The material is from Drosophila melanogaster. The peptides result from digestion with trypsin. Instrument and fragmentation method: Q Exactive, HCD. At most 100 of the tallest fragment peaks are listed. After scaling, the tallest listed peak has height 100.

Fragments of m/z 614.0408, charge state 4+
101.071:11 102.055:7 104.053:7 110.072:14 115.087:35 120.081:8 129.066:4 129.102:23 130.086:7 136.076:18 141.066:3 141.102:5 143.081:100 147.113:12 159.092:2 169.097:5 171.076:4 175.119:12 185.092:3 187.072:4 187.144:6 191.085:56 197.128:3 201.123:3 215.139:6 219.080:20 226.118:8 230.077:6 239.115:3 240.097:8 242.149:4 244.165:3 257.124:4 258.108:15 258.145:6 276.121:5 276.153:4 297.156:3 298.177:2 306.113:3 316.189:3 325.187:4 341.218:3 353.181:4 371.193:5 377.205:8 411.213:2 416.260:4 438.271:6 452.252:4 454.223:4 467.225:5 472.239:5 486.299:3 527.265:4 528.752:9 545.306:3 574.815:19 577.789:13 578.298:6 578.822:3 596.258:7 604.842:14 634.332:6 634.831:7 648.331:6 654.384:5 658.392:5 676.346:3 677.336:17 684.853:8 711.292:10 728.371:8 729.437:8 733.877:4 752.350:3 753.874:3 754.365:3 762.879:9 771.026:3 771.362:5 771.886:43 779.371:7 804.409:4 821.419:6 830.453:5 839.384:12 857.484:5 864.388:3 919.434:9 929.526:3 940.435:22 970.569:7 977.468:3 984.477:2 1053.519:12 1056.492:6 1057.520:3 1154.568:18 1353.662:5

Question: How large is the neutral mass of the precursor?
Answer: 2452.134 Da; that is (m/z − 1.00728) times 4.

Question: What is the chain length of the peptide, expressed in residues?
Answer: Length: 22 residues.

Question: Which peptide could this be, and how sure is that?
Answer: AADNNEEDKLPSLHDDAQITEK (very strong)

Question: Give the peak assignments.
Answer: b2 at 143.08, a2 at 115.09, y1-H2O at 129.10, y12++ at 677.34, b3 at 258.11, imm. H at 110.07, y1 at 147.11, imm. Q at 101.07, y9++ at 528.75, y8 at 919.43, b3-H2O at 240.10, y3 at 377.21, y1-NH3 at 130.09, imm. E at 102.06, y2-H2O at 258.15, y9 at 1056.49, y20+++ iso1 at 771.36, internal-QITE at 472.24, y12 at 1353.66, y7 at 804.41, y13++ at 733.88, y2 at 276.15, y20+++ at 771.03, internal-LPS at 298.18, y17++ at 984.48

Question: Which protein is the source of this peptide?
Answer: Centrocortin, isoform A (Cen, Q9VIK6), residues 493 to 514.